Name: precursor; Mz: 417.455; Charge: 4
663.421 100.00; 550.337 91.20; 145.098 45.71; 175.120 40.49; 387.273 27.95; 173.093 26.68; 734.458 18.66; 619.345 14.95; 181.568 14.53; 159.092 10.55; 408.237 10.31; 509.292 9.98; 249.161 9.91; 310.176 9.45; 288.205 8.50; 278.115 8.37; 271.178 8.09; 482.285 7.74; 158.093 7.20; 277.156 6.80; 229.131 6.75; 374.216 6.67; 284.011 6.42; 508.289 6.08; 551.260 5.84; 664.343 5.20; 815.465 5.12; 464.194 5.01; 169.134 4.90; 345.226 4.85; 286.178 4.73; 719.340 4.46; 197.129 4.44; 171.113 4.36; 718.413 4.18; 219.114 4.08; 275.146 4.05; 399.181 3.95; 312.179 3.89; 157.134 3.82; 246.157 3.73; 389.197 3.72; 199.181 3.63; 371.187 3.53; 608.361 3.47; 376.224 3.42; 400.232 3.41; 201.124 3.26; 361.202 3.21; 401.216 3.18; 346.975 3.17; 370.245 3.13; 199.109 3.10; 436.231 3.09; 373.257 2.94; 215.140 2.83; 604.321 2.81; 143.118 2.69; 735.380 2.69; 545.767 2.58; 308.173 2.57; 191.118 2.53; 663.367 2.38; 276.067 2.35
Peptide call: YNWIC[Carbamidomethyl]DPVHK[Acetyl]HR
Match confidence: 99%
Theoretical neutral mass: 1665.7834 Da; Cleavages seen: 9 of 11; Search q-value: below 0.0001; Protein match: Large ribosomal subunit protein eL15A (RPL15A, P05748); Protein positions: 148-159; Order not fixed by the main ion series: Y1-N2, C5-D6
Fragment matches: 175.120 [y(1)]; 619.345 [y(4)]; 159.092 [imm. W]; 408.237 [y(6) 2+]; 310.176 [y(4) 2+]; 278.115 [b(2)]; 482.285 [y(3)]; 158.093 [y(1)-NH3]; 815.465 [y(6)]; 464.194 [b(3)]; 718.413 [y(5)]; 312.179 [y(2)]; 143.118 [imm. K(ac)]; 545.767 [y(8) 2+]

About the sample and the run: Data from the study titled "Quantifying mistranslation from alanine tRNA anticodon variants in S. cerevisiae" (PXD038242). Species sampled: Saccharomyces cerevisiae. The sample: material: cells; medium: medium lacking leucine and uracil. Protease used: trypsin. Setup: Orbitrap Eclipse, HCD.